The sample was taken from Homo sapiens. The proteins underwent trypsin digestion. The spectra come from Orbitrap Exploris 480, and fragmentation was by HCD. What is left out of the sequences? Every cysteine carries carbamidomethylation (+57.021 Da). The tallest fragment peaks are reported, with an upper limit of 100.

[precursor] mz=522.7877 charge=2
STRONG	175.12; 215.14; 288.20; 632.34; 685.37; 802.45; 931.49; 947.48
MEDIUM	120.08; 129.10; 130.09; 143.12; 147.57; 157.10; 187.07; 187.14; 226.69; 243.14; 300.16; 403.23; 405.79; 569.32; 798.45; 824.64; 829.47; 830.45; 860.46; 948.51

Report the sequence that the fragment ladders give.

At charge 2+, a precursor m/z of 522.7877 gives a neutral mass of 1043.561 Da.

y series | from C-terminus | start H2O + H+ (19.018):
y1 175.12: +156.10 = R
y2 288.20: +113.08 = L/I
y3 403.23: +115.03 = D
y5 632.34: +229.11 = a gap that could be Q + T
y7 802.45: +170.11 = a gap that could be A + V, or G + L/I
y8 931.49: +129.04 = E
From the last y ion up to MH+: 113.08 = L/I

Reading the b ions from the N-terminus, with a proton (1.007) as the start:
b2 243.14: +242.13 = a gap that could be E + L/I, or K + N
b3 300.16: +57.02 = G

From b 300.16, y 632.34 and the neutral mass: 113.08 = L/I

So far the sequence reads LEGL[gap 229.11]DLR, with masses in place of the unread parts. L is written for L/I.

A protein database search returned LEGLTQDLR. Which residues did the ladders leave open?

Gap 229.11 -> TQ (229.106)
Its calculated mass is 1043.561 Da, and the precursor gives 1043.561.

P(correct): 99%
Annotation: 175.12 is y1, 187.07 is EG internal, 215.14 is a2, 243.14 is b2, 288.20 is y2, 300.16 is b3, 403.23 is y3, 632.34 is y5, 802.45 is y7, 931.49 is y8